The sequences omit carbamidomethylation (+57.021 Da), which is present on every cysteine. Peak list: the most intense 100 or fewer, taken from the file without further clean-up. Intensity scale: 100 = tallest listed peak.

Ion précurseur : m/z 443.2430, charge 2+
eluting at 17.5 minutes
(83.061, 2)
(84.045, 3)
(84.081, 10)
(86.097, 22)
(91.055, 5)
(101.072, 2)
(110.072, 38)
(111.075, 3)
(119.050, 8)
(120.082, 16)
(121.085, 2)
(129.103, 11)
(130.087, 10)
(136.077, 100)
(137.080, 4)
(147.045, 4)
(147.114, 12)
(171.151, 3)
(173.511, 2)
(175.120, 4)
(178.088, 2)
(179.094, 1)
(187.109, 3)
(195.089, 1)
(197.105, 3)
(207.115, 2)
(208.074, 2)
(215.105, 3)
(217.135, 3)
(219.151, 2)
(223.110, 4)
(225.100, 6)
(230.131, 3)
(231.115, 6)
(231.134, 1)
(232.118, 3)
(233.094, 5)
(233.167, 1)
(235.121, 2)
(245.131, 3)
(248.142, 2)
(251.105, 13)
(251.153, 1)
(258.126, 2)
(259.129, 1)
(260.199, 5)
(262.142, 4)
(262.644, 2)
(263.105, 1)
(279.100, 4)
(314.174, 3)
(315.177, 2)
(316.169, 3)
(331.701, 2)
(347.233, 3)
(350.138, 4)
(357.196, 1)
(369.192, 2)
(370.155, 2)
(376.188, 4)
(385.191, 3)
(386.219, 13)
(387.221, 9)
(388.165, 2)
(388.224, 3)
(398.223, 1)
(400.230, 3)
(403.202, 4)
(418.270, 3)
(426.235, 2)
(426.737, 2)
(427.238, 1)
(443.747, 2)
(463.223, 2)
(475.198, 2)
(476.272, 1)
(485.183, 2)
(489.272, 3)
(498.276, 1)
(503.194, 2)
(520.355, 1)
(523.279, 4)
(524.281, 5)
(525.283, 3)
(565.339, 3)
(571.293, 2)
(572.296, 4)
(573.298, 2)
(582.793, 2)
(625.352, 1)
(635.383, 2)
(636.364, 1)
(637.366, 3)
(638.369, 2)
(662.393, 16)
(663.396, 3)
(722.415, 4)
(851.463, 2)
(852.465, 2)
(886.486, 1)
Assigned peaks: {"147.114": "y1 +K", "260.199": "y2 +L", "520.355": "y4 +FL", "635.383": "y5 +D", "722.415": "y6 +S", "251.105": "b2 +YS", "129.103": "y1-H2O", "130.087": "y1-NH3", "233.094": "b2-H2O", "223.110": "a2", "263.105": "int DF", "350.138": "int SDF", "376.188": "int DFL", "463.223": "int SDFL", "489.272": "int DFLL", "84.081": "immonium K-NH3", "86.097": "immonium L/I", "120.082": "immonium F", "136.077": "immonium Y", "121.085": "immonium F isotope", "137.080": "immonium Y isotope"}
Interpretation: YSDFLLK
Confidence in the match: confident
Mods: none
Precursor error: +8.0 ppm
Explained intensity: 47%
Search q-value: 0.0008
Protein: Protein ERP2 (ERP2, P39704)
Location: 89-95
Taxon: Saccharomyces cerevisiae
Neutral mass: 884.471 Da

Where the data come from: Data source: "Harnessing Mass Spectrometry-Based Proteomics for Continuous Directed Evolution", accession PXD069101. In terms of species, the sample is from Saccharomyces cerevisiae. Conditions of this sample: method: nano C18 LC, Orbitrap Fusion DDA, label-free. Cleavage enzyme: trypsin. Fragmentation method: HCD.